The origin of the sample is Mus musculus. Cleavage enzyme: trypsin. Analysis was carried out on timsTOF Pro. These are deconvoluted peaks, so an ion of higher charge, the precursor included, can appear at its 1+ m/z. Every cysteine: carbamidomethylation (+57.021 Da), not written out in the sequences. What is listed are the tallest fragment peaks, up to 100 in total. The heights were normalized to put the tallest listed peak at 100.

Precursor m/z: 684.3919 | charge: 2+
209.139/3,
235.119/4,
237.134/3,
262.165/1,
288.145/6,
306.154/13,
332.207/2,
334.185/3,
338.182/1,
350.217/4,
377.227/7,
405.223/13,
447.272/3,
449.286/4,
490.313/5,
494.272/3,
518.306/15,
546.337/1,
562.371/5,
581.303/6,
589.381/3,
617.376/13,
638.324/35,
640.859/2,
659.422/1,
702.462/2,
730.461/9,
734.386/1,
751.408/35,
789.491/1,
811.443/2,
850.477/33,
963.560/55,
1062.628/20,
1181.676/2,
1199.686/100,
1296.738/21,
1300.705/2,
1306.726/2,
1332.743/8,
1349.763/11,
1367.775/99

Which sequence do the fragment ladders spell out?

In neutral form, the 2+ precursor at m/z 684.3919 has a mass of 1366.769 Da.

y series, reading in from the C-terminus, initial value water plus a proton (19.018):
y2 338.182: +319.164 = perhaps R + Y (order unknown)
y(n) 494.272: +156.090 = perhaps R, or G + V (order unknown)
y(n) 581.303: +87.031 = S
y(n) 638.324: +57.021 = G
y(n) 751.408: +113.084 = L/I
y(n) 850.477: +99.069 = V
y(n) 963.560: +113.083 = L/I
y(n) 1062.628: +99.068 = V
y(n) 1199.686: +137.058 = H
y(n) 1296.738: +97.052 = P
Last y -> MH+ (whole peptide): 71.04 = A

The b series goes from the N-terminus, and its starting value is a proton (1.007):
b(n) 306.154: +305.147 = residues left unassigned
b(n) 405.223: +99.069 = V
b(n) 518.306: +113.083 = L/I
b(n) 617.376: +99.070 = V
b(n) 730.461: +113.085 = L/I

So far the sequence reads APHVLVLGS{156.090}{319.164}, with masses in place of the unread parts. L = Leu or Ile.

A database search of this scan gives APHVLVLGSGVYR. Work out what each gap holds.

156.090 = GV (calculated 156.090)
319.164 = YR (calculated 319.164)
The peptide's calculated mass is 1366.772 Da.

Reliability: high, 99%
Fragment annotation:
internal HV-CO: 209.139
internal PH: 235.119
internal HV: 237.134
b3-H2O: 288.145
b3: 306.154
internal PHV: 334.185
y2: 338.182
internal HVL: 350.217
a4: 377.227
b4: 405.223
internal PHVL: 447.272
internal HVLV: 449.286
a5: 490.313
y4: 494.272
b5: 518.306
internal PHVLV: 546.337
y5: 581.303
a6: 589.381
b6: 617.376
y6: 638.324
internal PHVLVL: 659.422
a7: 702.462
b7: 730.461
y7-NH3: 734.386
y7: 751.408
y8: 850.477
y9: 963.560
y10: 1062.628
y11-H2O: 1181.676
y11: 1199.686
y12: 1296.738
prec: 1367.775